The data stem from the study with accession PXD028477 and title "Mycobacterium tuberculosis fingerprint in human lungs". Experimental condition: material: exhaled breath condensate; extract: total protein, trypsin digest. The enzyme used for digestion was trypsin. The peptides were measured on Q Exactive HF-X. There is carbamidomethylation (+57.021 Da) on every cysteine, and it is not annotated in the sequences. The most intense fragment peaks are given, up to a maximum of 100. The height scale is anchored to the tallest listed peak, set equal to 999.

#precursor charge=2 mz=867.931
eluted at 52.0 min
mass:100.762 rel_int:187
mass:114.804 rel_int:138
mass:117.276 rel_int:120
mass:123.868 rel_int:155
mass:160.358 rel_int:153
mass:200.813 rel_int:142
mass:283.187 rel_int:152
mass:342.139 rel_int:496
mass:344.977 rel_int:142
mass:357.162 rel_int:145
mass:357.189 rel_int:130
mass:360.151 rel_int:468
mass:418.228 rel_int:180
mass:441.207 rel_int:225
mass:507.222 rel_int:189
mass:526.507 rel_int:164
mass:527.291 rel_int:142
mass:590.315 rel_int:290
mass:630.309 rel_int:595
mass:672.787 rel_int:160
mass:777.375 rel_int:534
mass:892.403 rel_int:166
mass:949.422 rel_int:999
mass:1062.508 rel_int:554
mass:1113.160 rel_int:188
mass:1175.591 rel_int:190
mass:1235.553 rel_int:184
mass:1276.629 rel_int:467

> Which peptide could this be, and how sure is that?
SGNTVTLIGDFPDEAAK (0.99)

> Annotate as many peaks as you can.
y9 at 949.422, y6 at 630.309, y10 at 1062.508, y7 at 777.375, b4-H2O at 342.139, b4 at 360.151, y12 at 1276.629, b5-H2O at 441.207, y11 at 1175.591, y4 at 418.228, y8 at 892.403

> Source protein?
Peptidoglycan-binding protein ArfA (arfA, P9WIU5, Mycobacterium tuberculosis), residues 87 to 103.

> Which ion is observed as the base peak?
m/z 949.422 is labelled y9, which refers to the last 9 residues (GDFPDEAAK), charge 1+.

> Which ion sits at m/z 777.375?
Ion: y7. m/z: 777.375. Corresponds to the last 7 residues (FPDEAAK), charge 1+.

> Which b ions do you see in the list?
b4.